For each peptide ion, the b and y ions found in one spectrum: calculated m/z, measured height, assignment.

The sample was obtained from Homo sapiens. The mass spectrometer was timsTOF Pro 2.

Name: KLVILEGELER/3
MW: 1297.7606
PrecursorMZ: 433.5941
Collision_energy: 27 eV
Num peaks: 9
242.186 580 b2
304.162 999 y2
341.255 430 b3
417.246 284 y3
454.339 371 b4
546.288 233 y4
567.423 351 b5
603.310 261 y5
732.352 624 y6

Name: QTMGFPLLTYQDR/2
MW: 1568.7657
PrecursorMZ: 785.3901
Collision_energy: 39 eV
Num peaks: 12
418.204 364 y3
581.268 744 y4
682.315 999 y5
775.381 838 b7
795.400 744 y6
888.465 193 b8
908.484 307 y7
989.512 125 b9
1005.536 317 y8
1152.605 359 y9
1209.626 583 y10
1340.667 395 y11

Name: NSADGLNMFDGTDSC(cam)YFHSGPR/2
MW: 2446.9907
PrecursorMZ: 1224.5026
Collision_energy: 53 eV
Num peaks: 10
416.225 556 y4
445.168 528 b5
558.252 999 b6
672.295 859 b7
700.353 605 y6
803.335 535 b8
863.416 697 y7
1023.447 718 y8
1225.505 253 y10
1498.602 70 y13